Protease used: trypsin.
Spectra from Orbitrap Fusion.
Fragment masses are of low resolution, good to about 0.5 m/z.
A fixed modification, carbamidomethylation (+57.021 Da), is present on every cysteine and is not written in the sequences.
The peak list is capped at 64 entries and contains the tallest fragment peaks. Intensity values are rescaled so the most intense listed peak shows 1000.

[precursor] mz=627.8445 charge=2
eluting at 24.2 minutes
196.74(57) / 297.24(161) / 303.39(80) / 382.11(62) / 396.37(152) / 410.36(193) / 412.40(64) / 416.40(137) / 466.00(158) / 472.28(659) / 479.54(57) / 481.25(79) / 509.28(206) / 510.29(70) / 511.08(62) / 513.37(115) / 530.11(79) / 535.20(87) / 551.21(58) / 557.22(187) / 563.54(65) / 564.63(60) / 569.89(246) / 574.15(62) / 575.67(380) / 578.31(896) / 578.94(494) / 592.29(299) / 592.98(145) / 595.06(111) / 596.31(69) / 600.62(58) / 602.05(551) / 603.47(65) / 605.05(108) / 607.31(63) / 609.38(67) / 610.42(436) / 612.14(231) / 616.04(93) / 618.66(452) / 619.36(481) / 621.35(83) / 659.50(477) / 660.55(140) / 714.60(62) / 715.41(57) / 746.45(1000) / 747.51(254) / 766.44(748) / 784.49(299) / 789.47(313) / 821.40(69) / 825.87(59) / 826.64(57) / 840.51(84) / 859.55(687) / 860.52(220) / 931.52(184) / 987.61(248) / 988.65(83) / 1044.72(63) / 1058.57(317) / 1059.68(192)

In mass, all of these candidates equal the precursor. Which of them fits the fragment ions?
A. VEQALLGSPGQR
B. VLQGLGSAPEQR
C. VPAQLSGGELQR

Final answer: C, VPAQLSGGELQR.

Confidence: secure, 99%
Marked peaks: 303.39 = y2, 396.37 = b4, 416.40 = y3, 509.28 = b5, 510.29 = b5 isotope, 578.31 = y11++ or b6-H2O, 618.66 = precursor-H2O++, 659.50 = y6, 660.55 = y6 isotope, 746.45 = y7, 747.51 = y7 isotope, 821.40 = b9-H2O, 859.55 = y8, 860.52 = y8 isotope, 987.61 = y9, 988.65 = y9 isotope, 1058.57 = y10, 1059.68 = y10 isotope